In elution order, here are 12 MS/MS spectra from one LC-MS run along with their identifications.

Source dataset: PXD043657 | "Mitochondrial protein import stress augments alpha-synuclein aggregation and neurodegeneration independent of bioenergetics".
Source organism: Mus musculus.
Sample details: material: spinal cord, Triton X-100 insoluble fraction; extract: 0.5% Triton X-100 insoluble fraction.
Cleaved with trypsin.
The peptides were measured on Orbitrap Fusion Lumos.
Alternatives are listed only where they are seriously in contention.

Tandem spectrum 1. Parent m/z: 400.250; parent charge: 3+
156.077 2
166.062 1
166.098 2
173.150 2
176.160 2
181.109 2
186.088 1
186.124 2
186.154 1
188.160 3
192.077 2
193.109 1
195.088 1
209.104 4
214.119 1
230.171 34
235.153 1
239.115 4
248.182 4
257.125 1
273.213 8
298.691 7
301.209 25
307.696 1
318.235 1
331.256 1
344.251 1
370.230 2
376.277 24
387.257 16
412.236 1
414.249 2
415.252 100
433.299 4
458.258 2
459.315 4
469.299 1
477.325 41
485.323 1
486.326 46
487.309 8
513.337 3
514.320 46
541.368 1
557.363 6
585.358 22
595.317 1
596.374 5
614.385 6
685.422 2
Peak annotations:
mz,ion
376.277,y1
477.325,y2
614.385,y3
307.696,y3++
685.422,y4
301.209,b1
415.252,b2
514.320,b3
585.358,b4
412.236,b6++
459.315,y2-H2O
596.374,y3-H2O
298.691,y3-H2O++
273.213,a1
387.257,a2
486.326,a3
557.363,a4
181.109,internal-AH-CO
186.124,internal-NV-CO
209.104,internal-AH
214.119,internal-NV
239.115,internal-HT
230.171,whole tag
Possible peptides:
1. [+229.1629]-ANVAHTK[+229.1629]	0.99
Modified residues: a TMT 6/10/11-plex tag on the N-terminus and a TMT 6/10/11-plex tag on K7
Monoisotopic mass: 1197.7236 Da
Protein match: Ubiquitin carboxyl-terminal hydrolase 9X (Usp9x, P70398)

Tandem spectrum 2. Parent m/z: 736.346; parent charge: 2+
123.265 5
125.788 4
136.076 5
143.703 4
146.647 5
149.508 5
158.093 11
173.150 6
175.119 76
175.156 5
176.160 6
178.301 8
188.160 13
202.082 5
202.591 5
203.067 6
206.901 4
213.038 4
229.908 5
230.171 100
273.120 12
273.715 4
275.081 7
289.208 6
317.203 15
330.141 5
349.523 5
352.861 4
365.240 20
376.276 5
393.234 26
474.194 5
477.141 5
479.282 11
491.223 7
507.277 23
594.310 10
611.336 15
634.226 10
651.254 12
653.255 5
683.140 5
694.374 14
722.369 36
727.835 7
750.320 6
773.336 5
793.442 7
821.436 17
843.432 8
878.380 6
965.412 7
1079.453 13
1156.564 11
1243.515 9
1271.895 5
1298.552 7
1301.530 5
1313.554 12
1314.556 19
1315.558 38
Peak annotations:
mz,ion
175.119,y1
491.223,y5
651.254,y6
750.320,y7
878.380,y8
965.412,y9
1079.453,y10
393.234,b1
507.277,b2
594.310,b3
722.369,b4
821.436,b5
158.093,y1-NH3
273.120,y2-NH3
474.194,y5-NH3
634.226,y6-NH3
365.240,a1
479.282,a2
694.374,a4
793.442,a5
727.835,prec-NH3++
202.082,internal-NS
203.067,internal-SD
275.081,internal-C[+57.0215]GG
330.141,internal-NSQ
136.076,Imm-Y
230.171,whole tag
Possible peptides:
1. [+229.1629]-YNSQVC[+57.0215]GGSDR	0.99
Modified residues: a TMT 6/10/11-plex tag on the N-terminus and carbamidomethylation on C6
Monoisotopic mass: 1470.6724 Da
Protein match: Integrin beta-2 (Itgb2, P11835)

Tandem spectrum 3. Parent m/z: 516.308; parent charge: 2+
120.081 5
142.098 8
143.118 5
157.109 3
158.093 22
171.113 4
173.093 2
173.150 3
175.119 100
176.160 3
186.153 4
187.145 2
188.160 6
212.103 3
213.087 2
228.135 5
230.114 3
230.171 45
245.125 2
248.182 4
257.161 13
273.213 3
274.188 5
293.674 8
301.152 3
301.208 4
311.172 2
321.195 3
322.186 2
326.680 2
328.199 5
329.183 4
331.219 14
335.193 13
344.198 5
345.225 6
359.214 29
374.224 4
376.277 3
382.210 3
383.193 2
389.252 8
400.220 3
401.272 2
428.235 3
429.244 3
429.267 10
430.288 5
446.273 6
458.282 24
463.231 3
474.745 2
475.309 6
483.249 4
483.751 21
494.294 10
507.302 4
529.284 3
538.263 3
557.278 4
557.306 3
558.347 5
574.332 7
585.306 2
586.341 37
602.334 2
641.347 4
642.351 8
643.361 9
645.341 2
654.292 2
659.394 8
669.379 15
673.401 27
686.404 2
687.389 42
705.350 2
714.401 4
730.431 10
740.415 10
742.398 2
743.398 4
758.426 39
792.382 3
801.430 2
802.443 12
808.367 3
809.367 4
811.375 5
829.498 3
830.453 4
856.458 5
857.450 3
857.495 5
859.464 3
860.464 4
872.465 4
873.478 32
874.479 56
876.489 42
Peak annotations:
mz,ion
175.119,y1
274.188,y2
345.225,y3
446.273,y4
574.332,y5
673.401,y6
359.214,b1
458.282,b2
586.341,b3
687.389,b4
758.426,b5
857.495,b6
157.109,y1-H2O
158.093,y1-NH3
257.161,y2-NH3
328.199,y3-NH3
429.244,y4-NH3
557.306,y5-NH3
669.379,b4-H2O
740.415,b5-H2O
331.219,a1
430.288,a2
558.347,a3
659.394,a4
730.431,a5
829.498,a6
507.302,prec-H2O++
143.118,internal-AV-CO
171.113,internal-AV
173.093,internal-TA
212.103,internal-QT-H2O
228.135,internal-VQ
230.114,internal-QT
301.152,internal-QTA
311.172,internal-VQT-H2O
329.183,internal-VQT
400.220,internal-VQTA
230.171,whole tag
Possible peptides:
1. [+229.1629]-EVQTAVR	0.99
Modified residues: a TMT 6/10/11-plex tag on the N-terminus
Monoisotopic mass: 1030.5974 Da

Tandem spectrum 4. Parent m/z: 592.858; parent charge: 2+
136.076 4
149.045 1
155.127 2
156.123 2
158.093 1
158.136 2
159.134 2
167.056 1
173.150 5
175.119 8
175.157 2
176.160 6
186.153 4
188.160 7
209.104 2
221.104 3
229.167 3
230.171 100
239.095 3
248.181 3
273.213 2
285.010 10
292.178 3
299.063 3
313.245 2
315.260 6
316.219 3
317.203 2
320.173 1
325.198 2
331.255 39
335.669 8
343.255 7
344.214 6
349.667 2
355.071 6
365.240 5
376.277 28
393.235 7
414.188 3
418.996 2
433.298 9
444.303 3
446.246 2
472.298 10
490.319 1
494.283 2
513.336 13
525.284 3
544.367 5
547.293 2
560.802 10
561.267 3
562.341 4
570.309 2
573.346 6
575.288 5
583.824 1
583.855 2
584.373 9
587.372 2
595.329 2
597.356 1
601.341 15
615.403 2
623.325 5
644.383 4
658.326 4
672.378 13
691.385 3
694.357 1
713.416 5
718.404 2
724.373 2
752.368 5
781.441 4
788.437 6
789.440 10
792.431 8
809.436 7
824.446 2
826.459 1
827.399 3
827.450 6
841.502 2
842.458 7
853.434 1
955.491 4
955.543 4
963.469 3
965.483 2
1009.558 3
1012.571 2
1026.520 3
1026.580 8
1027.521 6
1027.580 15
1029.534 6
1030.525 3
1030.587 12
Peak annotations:
mz,ion
376.277,y1
544.367,y3
615.403,y4
841.502,y6
344.214,b1
570.309,b3
809.436,b6
316.219,a1
781.441,a6
583.855,prec-H2O++
230.171,whole tag
Possible peptides:
1. [+229.1629]-NPEAPAK[+229.1629]	0.85
Modified residues: a TMT 6/10/11-plex tag on the N-terminus and a TMT 6/10/11-plex tag on K7
Monoisotopic mass: 1183.6967 Da
Protein match: Charged multivesicular body protein 6 (Chmp6, P0C0A3)

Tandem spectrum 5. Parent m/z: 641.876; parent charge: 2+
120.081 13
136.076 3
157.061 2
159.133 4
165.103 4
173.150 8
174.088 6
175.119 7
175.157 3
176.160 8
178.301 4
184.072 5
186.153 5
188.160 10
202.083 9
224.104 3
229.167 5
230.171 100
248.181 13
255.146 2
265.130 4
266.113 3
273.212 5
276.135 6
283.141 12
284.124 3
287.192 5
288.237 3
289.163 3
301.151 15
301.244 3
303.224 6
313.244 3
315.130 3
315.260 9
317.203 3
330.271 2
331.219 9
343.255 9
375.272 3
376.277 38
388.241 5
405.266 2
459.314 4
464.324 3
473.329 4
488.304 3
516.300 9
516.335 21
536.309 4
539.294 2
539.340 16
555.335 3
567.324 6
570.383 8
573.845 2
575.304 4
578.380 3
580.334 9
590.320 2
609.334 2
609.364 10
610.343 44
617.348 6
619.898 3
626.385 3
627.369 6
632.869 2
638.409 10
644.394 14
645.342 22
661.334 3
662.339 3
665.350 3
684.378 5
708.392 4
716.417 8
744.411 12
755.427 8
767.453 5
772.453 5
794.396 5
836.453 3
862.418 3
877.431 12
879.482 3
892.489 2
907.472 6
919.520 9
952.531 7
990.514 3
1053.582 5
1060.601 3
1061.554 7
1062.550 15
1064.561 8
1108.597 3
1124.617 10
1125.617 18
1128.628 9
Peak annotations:
mz,ion
376.277,y1
539.340,y2
638.409,y3
767.453,y4
952.531,y6
331.219,b1
388.241,b2
516.300,b3
645.342,b4
744.411,b5
907.472,b6
303.224,a1
488.304,a3
617.348,a4
716.417,a5
879.482,a6
632.869,prec-H2O++
136.076,Imm-Y
230.171,whole tag
Possible peptides:
1. [+229.1629]-TGQEVYK[+229.1629]	0.99
Modified residues: a TMT 6/10/11-plex tag on the N-terminus and a TMT 6/10/11-plex tag on K7
Monoisotopic mass: 1281.7334 Da
Protein match: Rab5 GDP/GTP exchange factor (Rabgef1, Q9JM13)

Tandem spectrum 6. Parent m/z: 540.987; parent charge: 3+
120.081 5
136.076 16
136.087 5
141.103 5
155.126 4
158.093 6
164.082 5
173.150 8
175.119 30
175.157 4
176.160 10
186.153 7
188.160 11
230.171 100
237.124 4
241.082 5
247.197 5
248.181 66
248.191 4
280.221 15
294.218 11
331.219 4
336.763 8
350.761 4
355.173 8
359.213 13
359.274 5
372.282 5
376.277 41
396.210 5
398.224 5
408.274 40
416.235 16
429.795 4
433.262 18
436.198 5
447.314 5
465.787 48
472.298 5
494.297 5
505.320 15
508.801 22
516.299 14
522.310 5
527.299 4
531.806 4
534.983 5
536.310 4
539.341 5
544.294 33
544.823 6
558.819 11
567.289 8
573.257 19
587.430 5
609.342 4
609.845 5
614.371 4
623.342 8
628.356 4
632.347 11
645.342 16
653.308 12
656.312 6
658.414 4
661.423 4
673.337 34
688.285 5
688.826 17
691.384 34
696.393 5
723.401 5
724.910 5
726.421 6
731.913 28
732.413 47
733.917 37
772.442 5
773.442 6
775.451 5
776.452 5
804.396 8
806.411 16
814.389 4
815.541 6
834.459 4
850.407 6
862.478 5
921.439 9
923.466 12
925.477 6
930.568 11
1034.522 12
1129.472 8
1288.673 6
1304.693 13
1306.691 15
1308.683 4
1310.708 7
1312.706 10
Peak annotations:
mz,ion
376.277,y1
505.320,y2
691.384,y4
806.411,y5
921.439,y6
1034.522,y7
587.430,b1
294.218,b1++
350.761,b2++
815.541,b3
408.274,b3++
930.568,b4
465.787,b4++
494.297,b5++
558.819,b6++
623.342,b7++
534.983,prec-H2O+++
230.171,whole tag
Possible peptides:
1. [+229.1629]-K[+229.1629]LDDGEEK[+229.1629]	0.99
Modified residues: a TMT 6/10/11-plex tag on the N-terminus, a TMT 6/10/11-plex tag on K1 and a TMT 6/10/11-plex tag on K8
Monoisotopic mass: 1619.9339 Da
Protein match: Liprin-alpha 4 (Ppfia4, B8QI36)

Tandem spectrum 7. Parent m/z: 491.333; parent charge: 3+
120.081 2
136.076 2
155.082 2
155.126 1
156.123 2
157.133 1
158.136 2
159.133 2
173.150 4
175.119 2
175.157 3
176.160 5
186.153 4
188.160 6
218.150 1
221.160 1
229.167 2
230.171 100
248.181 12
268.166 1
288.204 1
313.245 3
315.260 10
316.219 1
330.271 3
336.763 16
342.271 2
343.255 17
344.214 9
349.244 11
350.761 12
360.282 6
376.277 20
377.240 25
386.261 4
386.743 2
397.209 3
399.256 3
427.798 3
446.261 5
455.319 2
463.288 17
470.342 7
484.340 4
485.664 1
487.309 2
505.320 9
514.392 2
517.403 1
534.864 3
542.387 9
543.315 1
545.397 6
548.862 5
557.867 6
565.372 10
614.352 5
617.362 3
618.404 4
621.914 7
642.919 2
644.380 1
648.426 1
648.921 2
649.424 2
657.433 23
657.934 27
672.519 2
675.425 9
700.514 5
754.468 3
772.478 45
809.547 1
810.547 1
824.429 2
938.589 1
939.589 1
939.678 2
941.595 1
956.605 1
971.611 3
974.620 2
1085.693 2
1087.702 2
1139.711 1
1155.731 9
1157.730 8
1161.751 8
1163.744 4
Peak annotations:
mz,ion
376.277,y1
505.320,y2
618.404,y3
675.425,y4
772.478,y5
386.743,y5++
565.372,y6++
343.255,b1
700.514,b2
350.761,b2++
427.798,b4++
484.340,b5++
548.862,b6++
487.309,y2-H2O
754.468,y5-H2O
315.260,a1
672.519,a2
268.166,internal-PGL
397.209,internal-PGLE
230.171,whole tag
Possible peptides:
1. [+229.1629]-LK[+229.1629]PGLEK[+229.1629]	0.99
Modified residues: a TMT 6/10/11-plex tag on the N-terminus, a TMT 6/10/11-plex tag on K2 and a TMT 6/10/11-plex tag on K7
Monoisotopic mass: 1470.9742 Da

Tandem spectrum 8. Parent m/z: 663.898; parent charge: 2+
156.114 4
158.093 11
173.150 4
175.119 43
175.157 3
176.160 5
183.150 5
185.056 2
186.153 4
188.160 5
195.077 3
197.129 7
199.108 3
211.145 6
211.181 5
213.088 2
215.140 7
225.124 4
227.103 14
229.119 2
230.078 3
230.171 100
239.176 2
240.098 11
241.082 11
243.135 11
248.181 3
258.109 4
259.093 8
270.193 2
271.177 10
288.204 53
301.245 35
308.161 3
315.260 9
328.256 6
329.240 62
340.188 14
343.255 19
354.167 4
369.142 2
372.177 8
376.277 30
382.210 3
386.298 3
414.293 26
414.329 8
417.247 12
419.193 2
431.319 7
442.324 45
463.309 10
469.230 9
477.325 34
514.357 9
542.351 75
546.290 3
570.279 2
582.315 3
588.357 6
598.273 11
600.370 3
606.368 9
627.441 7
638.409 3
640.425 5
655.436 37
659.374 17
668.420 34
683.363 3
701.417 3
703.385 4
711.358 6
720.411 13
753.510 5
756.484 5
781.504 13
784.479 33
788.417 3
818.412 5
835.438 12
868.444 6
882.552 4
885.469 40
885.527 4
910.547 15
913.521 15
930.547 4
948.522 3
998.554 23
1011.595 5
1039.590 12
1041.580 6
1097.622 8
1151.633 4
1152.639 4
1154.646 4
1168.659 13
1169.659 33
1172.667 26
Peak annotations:
mz,ion
175.119,y1
288.204,y2
417.247,y3
546.290,y4
659.374,y5
788.417,y6
885.469,y7
998.554,y8
329.240,b1
442.324,b2
668.420,b4
781.504,b5
910.547,b6
1039.590,b7
158.093,y1-NH3
270.193,y2-H2O
271.177,y2-NH3
868.444,y7-NH3
301.245,a1
414.329,a2
640.425,a4
753.510,a5
882.552,a6
1011.595,a7
340.188,internal-LPE
354.167,internal-ELE-H2O
372.177,internal-ELE
469.230,internal-PELE
598.273,internal-PELEE
711.358,internal-PELEEI
230.171,whole tag
Possible peptides:
1. [+229.1629]-VLPELEEIR	0.99
Modified residues: a TMT 6/10/11-plex tag on the N-terminus
Monoisotopic mass: 1325.7758 Da
Protein match: Spectrin alpha chain, erythrocytic 1 (Spta1, P08032)
Further peaks fit a co-eluting peptide: [+229.1629]-IAQLEEQLDNETK[+229.1629]/3 at m/z 663.70, with y1 376.277, b2 414.293, y2 477.325, b3 542.351, y3 606.368, b4 655.436, y4 720.411, b5 784.479, y5 835.438, b6 913.521, y6 948.522, b7 1041.580

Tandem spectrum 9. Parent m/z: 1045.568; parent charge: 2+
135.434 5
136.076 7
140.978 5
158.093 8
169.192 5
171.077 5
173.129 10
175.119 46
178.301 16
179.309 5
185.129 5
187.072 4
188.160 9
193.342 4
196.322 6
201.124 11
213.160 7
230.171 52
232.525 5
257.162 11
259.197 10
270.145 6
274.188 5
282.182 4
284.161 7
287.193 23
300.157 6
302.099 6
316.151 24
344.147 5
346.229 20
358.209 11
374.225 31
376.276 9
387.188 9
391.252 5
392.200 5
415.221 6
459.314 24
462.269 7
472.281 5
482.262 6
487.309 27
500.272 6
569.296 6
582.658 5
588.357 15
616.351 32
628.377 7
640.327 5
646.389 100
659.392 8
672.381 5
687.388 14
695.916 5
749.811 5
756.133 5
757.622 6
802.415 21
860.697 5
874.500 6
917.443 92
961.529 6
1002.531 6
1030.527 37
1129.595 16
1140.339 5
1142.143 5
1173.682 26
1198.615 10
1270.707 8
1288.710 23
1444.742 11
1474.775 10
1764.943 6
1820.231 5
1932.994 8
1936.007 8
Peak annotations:
mz,ion
175.119,y1
274.188,y2
462.269,y4
646.389,y6
874.500,y8
961.529,y9
1173.682,y11
1288.710,y12
1474.775,y14
287.193,b1
374.225,b2
487.309,b3
616.351,b4
687.388,b5
802.415,b6
917.443,b7
1030.527,b8
1129.595,b9
1444.742,b12
158.093,y1-NH3
257.162,y2-NH3
358.209,y3-NH3
628.377,y6-H2O
1270.707,y12-H2O
1198.615,b10-H2O
259.197,a1
346.229,a2
459.314,a3
588.357,a4
659.392,a5
1002.531,a8
173.129,internal-SL-CO
185.129,internal-AL
187.072,internal-AD
201.124,internal-SL
213.160,internal-LV
300.157,internal-LDA
302.099,internal-ADD
316.151,internal-SLD
344.147,internal-DDL
387.188,internal-SLDA
415.221,internal-DLVS
230.171,whole tag
Possible peptides:
1. [+229.1629]-GSLEADDLVSLDALSTVR	0.99
Modified residues: a TMT 6/10/11-plex tag on the N-terminus
Monoisotopic mass: 2089.1106 Da
Protein match: Paladin (Pald1, P70261)

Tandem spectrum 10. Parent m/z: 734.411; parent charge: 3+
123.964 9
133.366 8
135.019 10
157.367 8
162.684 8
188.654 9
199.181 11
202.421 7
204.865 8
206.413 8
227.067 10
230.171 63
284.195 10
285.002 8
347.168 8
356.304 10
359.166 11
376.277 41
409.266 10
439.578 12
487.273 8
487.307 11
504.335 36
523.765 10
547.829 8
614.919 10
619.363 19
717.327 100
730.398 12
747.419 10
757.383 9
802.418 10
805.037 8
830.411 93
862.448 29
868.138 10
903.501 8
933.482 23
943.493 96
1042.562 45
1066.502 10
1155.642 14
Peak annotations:
mz,ion
376.277,y1
504.335,y2
619.363,y3
747.419,y4
862.448,y5
933.482,y6
487.273,b2
717.327,b4
830.411,b5
943.493,b6
1042.562,b7
1155.642,b8
487.307,y2-NH3
730.398,y4-NH3
802.418,a5
230.171,whole tag
Possible peptides:
1. [+229.1629]-EQDDLLVLLADQDQK[+229.1629]	0.99
Modified residues: a TMT 6/10/11-plex tag on the N-terminus and a TMT 6/10/11-plex tag on K15
Monoisotopic mass: 2200.1993 Da
Protein match: General vesicular transport factor p115 (Uso1, Q9Z1Z0)

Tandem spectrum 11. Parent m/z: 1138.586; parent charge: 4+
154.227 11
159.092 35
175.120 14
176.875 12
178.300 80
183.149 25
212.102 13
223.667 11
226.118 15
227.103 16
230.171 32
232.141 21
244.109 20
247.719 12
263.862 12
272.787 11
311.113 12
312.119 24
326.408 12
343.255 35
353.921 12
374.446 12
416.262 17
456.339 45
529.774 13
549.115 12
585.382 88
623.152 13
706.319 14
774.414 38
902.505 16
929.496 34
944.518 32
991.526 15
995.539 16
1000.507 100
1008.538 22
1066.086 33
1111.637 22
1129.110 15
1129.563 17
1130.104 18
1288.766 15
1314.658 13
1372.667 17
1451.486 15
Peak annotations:
mz,ion
175.120,y1
232.141,y2
416.262,y4
774.414,y8
1000.507,y10
343.255,b1
456.339,b2
585.382,b3
929.496,b6
1008.538,b16++
1129.110,b18++
226.118,internal-QP
227.103,internal-EP
244.109,internal-GW
159.092,Imm-W
230.171,whole tag
Possible peptides:
1. [+229.1629]-LLEPC[+57.0215]SPIPILTDAHELQPQAEGIQEAGWQPEAGTEALGR	0.90
Modified residues: a TMT 6/10/11-plex tag on the N-terminus and carbamidomethylation on C5
Monoisotopic mass: 4550.2954 Da
Protein match: Nestin (Nes, Q6P5H2)

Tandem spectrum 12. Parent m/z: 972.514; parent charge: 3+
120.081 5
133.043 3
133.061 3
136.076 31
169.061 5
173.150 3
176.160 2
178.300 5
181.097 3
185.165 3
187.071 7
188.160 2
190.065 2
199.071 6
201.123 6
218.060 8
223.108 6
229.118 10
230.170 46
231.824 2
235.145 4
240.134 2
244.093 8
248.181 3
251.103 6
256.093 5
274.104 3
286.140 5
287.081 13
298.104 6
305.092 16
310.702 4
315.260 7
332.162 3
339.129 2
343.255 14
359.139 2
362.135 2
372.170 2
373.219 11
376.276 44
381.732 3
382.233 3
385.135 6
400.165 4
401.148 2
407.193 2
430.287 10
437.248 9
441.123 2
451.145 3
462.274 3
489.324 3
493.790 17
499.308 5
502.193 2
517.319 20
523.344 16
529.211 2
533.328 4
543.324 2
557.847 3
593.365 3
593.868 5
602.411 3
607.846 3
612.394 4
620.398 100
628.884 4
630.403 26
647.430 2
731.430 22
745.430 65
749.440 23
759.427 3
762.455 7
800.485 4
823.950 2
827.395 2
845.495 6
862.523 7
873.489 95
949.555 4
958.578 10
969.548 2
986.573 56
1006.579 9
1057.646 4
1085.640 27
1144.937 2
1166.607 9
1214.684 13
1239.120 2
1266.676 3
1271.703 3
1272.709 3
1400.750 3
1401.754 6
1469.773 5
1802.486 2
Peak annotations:
mz,ion
376.276,y1
523.344,y2
620.398,y3
310.702,y3++
749.440,y4
862.523,y5
949.555,y6
1006.579,y7
1166.607,y8
343.255,b1
430.287,b2
517.319,b3
630.403,b4
745.430,b5
873.489,b6
986.573,b7
1085.640,b8
1214.684,b9
1271.703,b10
1400.750,b11
731.430,y4-H2O
845.495,y5-NH3
499.308,b3-H2O
612.394,b4-H2O
969.548,b7-NH3
1469.773,b12-H2O
315.260,a1
489.324,a3
602.411,a4
958.578,a7
1057.646,a8
169.061,internal-EG-H2O
187.071,internal-EG
190.065,internal-C[+57.0215]G-CO
201.123,internal-SL
218.060,internal-C[+57.0215]G
223.108,internal-SY-CO
229.118,internal-LD
244.093,internal-DQ
251.103,internal-SY
256.093,internal-GES-H2O
274.104,internal-GES
286.140,internal-VEG
287.081,internal-C[+57.0215]GS-H2O
305.092,internal-C[+57.0215]GS
120.081,Imm-F
133.043,Imm-C(cam)
136.076,Imm-Y
230.170,whole tag
1272.709,b10 isotope
Possible peptides:
1. [+229.1629]-ISSLDQLVEGESYVC[+57.0215]GSIEPFK[+229.1629]	0.99
Modified residues: a TMT 6/10/11-plex tag on the N-terminus, carbamidomethylation on C15 and a TMT 6/10/11-plex tag on K22
Monoisotopic mass: 2914.5040 Da
Protein match: Serine/threonine-protein kinase DCLK1 (Dclk1, Q9JLM8)